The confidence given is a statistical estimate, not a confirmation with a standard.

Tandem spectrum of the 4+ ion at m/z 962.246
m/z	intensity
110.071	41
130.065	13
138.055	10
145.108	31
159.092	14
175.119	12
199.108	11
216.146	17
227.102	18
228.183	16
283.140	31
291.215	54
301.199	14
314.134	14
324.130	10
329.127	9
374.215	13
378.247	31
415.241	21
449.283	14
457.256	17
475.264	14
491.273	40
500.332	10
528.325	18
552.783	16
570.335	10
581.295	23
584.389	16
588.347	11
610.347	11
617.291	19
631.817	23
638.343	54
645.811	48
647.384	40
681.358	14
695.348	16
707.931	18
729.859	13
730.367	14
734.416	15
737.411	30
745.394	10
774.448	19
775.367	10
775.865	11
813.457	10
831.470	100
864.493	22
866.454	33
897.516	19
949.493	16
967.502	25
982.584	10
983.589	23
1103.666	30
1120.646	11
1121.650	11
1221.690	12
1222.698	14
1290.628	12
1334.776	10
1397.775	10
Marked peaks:
- 110.071: imm. H
- 145.108: tag ion
- 159.092: imm. W
- 199.108: internal TP
- 216.146: b_1
- 227.102: internal PE
- 283.140: internal PAN
- 291.215: y_1
- 314.134: internal PES
- 324.130: internal HGE
- 329.127: internal C(cam)PA
- 378.247: y_2
- 449.283: y_3
- 491.273: b_3
- 552.783: b_8(2+)
- 581.295: b_9(2+)
- 584.389: internal PTIK(itraq4)
- 610.347: y_15(3+)
- 638.343: b_4
- 645.811: b_10(2+)
- 647.384: y_5
- 695.348: b_11(2+)
- 707.931: y_11(2+)
- 734.416: y_6
- 737.411: b_5
- 775.367: b_12(2+)
- 775.865: b_12(2+) M+1
- 813.457: y_7-H2O
- 831.470: y_7
- 864.493: y_14(2+)
- 866.454: b_6
- 949.493: b_7-H2O
- 967.502: b_7
- 1103.666: y_8
- 1290.628: b_10
Rank 1: (itraq4)-AFQFVETHGEVC(cam)PANWTPESPTIK(itraq4)PSPTASK(itraq4) (prob. 99%)
Theoretical neutral mass: 3844.9460 Da
Explained intensity: 68%
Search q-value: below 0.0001
Measured neutral mass: 3844.955 Da
Residues whose order the peaks leave open: F2-Q3, P13-W16, P18-S20, P21-I23, P27-T28

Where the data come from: The sample material stems from Mus musculus. Conditions of this sample: material: sperm; itraq mix: Cmtm4 knockout and wild type. Cleaved with trypsin. Measured on Q Exactive.